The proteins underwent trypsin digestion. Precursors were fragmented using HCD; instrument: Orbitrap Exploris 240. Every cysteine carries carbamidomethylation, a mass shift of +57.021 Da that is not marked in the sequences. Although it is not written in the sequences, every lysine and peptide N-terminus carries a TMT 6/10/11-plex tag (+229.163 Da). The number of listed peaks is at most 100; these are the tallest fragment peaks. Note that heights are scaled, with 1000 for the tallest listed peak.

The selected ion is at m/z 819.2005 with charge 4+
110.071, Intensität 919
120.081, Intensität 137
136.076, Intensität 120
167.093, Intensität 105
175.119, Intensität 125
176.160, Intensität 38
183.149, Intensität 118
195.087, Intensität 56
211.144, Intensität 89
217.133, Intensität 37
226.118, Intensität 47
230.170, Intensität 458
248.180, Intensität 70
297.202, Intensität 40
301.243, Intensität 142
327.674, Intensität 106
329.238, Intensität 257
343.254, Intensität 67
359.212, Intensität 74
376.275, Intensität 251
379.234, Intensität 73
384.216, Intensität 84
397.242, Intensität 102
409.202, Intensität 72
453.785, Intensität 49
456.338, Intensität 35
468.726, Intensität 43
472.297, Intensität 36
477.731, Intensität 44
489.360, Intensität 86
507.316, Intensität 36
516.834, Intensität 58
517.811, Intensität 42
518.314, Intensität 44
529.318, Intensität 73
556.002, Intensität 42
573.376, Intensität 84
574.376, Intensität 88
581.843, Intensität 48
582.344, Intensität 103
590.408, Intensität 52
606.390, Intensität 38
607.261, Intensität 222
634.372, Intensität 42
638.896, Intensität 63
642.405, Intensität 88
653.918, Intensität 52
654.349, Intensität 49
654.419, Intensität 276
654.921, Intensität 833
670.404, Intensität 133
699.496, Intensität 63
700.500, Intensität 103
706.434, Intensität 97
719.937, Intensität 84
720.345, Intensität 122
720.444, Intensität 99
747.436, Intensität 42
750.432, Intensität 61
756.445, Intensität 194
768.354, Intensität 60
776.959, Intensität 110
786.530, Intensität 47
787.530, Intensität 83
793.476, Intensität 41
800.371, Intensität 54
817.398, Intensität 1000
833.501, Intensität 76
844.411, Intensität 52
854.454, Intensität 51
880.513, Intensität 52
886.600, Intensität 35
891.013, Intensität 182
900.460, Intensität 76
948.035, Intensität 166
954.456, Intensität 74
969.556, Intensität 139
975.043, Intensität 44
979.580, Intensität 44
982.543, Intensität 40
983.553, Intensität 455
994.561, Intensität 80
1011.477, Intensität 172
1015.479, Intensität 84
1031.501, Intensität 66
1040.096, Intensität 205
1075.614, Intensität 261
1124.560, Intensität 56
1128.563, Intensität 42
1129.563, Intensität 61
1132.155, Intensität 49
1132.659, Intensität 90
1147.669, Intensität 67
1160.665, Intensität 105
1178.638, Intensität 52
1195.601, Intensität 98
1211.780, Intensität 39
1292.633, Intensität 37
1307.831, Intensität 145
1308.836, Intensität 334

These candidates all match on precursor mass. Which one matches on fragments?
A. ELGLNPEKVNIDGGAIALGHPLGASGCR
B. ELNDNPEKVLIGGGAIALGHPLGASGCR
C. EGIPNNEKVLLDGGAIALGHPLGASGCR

The peptide is ELGLNPEKVNIDGGAIALGHPLGASGCR (A). The b and y ion matches total 27 for A, 19 for B and 22 for C.

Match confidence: confident
Matched peaks:
175.119,y1
607.261,y6
720.345,y7
817.398,y8
409.202,y8²⁺
954.456,y9
477.731,y9²⁺
1011.477,y10
1124.560,y11
1195.601,y12
359.212,b1
472.297,b2
529.318,b3
642.405,b4
756.445,b5
982.543,b7
670.404,b8²⁺
719.937,b9²⁺
776.959,b10²⁺
833.501,b11²⁺
891.013,b12²⁺
948.035,b14²⁺
983.553,b15²⁺
1040.096,b16²⁺
1075.614,b17²⁺
1132.155,b18²⁺
1160.665,b19²⁺
800.371,y8-NH3
468.726,y9-H2O²⁺
975.043,b15-NH3²⁺
167.093,int. GH-CO
183.149,int. PL-CO
195.087,int. GH
211.144,int. PL
110.071,immonium H
230.170,tag ion
720.444,b9²⁺ iso1
1132.659,b18²⁺ iso1